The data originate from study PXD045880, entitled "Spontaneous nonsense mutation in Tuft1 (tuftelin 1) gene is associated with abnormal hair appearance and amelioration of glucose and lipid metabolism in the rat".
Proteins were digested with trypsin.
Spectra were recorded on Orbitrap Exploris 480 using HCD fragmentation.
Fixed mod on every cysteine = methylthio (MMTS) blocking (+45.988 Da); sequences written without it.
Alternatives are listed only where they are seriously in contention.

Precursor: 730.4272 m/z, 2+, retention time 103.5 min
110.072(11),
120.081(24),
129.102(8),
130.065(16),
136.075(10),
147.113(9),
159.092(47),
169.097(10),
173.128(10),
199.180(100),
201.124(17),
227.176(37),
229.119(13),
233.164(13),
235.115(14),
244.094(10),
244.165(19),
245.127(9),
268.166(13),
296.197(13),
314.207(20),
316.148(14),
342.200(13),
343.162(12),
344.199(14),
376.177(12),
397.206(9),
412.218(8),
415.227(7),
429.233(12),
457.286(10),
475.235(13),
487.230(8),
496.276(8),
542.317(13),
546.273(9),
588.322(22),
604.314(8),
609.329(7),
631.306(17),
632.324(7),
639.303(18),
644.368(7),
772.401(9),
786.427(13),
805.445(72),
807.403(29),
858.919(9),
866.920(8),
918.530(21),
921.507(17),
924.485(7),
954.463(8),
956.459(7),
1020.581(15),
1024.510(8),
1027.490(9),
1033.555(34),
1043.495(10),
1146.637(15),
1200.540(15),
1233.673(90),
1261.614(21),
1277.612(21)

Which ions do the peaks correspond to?
129.102 (y1-H2O); 136.075 (immonium Y); 147.113 (y1); 199.180 (a2); 227.176 (b2); 268.166 (internal PVA); 296.197 (b3-H2O); 314.207 (b3); 316.148 (internal SLD); 342.200 (internal LDL); 397.206 (internal PVAE); 429.233 (internal ISLD); 496.276 (internal PVAEV); 542.317 (b5); 609.329 (y5); 805.445 (y7); 918.530 (y8); 1033.555 (y9); 1146.637 (y10); 1233.673 (y11)

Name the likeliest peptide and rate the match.
IISLDLPVAEVYK
Est. probability: 0.99
Not ruled out: none found

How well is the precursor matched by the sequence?
Compared with the calculated m/z (730.4240), the error amounts to +4.4 ppm.

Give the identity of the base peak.
m/z 199.180, ion a2, the first 2 residues (II), charge 1+, minus CO.

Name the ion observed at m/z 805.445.
m/z 805.445 is identified as y7, representing the last 7 residues (PVAEVYK), charge 1+.